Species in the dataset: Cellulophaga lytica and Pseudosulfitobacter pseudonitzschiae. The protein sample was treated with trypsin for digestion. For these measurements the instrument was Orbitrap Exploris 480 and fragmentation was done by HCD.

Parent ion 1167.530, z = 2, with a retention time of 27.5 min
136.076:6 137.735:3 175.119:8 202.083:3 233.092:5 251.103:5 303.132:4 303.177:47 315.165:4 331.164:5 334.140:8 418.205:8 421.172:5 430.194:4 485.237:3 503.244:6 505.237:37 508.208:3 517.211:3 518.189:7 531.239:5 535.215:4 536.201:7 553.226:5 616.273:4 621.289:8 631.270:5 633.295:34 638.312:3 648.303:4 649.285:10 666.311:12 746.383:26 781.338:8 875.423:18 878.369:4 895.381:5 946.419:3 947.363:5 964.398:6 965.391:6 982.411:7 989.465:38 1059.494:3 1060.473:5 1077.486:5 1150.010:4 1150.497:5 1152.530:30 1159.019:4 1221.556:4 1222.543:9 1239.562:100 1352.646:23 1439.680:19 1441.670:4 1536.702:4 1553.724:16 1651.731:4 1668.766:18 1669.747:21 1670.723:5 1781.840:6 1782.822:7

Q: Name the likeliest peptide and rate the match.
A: YSTSNLDNSISYNELQSDQR
Conf.: secure

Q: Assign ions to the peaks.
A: y1 at 175.119, y2 at 303.177, y3 at 418.205, y4 at 505.237, y5 at 633.295, y6 at 746.383, y7 at 875.423, y8 at 989.465, y9 at 1152.530, y10 at 1239.562, y11 at 1352.646, y12 at 1439.680, y13 at 1553.724, y15 at 1781.840, b2 at 251.103, b5 at 553.226, b6 at 666.311, b7 at 781.338, b8 at 895.381, b9 at 982.411, y5-NH3 at 616.273, y10-H2O at 1221.556, y10-NH3 at 1222.543, y13-NH3 at 1536.702, y14-NH3 at 1651.731, b2-H2O at 233.092, b3-H2O at 334.140, b4-H2O at 421.172, b5-H2O at 535.215, b5-NH3 at 536.201, b6-H2O at 648.303, b6-NH3 at 649.285, b9-H2O at 964.398, b9-NH3 at 965.391, b10-H2O at 1077.486, a6 at 638.312, prec-NH3 2+ at 1159.019, internal SN at 202.083, internal TSN at 303.132, internal SNL at 315.165, internal SNLD at 430.194, internal NELQ at 485.237, Imm-Y at 136.076

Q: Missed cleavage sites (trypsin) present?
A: The peptide contains none.